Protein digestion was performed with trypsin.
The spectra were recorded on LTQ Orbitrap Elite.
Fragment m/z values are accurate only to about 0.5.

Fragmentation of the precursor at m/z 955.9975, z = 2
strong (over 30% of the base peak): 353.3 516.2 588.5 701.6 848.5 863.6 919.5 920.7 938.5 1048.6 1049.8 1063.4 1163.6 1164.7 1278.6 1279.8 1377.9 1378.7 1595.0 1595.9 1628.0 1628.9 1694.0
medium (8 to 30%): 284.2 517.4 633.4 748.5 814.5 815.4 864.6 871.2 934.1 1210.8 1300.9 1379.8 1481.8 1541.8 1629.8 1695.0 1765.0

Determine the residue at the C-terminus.
Lysine [K].

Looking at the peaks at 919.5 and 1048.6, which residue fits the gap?
The residue mass of glutamate (E) is 129.0, which matches the gap of 129.1.

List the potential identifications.
1. [Carbamidomethyl]-LLSYVDDEAFIRDVAK, probability 85%
2. anything else, probability 15%

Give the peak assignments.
[(284.2, "b2"), (353.3, "b3-H2O"), (588.5, "y5"), (633.4, "b5"), (701.6, "y6"), (748.5, "b6"), (814.5, "y14²⁺"), (848.5, "y7"), (863.6, "b7"), (864.6, "b7 iso1"), (871.2, "y15²⁺"), (919.5, "y8"), (1048.6, "y9"), (1049.8, "y9 iso1"), (1063.4, "b9"), (1163.6, "y10"), (1164.7, "y10 iso1"), (1210.8, "b10"), (1278.6, "y11"), (1279.8, "y11 iso1"), (1377.9, "y12"), (1378.7, "y12 iso1"), (1595.0, "b13"), (1595.9, "b13 iso1"), (1628.0, "y14"), (1628.9, "y14 iso1"), (1694.0, "b14"), (1695.0, "b14 iso1"), (1765.0, "b15")]

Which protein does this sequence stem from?
Glycogen phosphorylase, muscle form (Pygm, Q9WUB3), residues 522 to 537; number of other genes with the same peptide: 1.

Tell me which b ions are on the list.
b2, b5, b6, b7, b9, b10, b13, b14 and b15.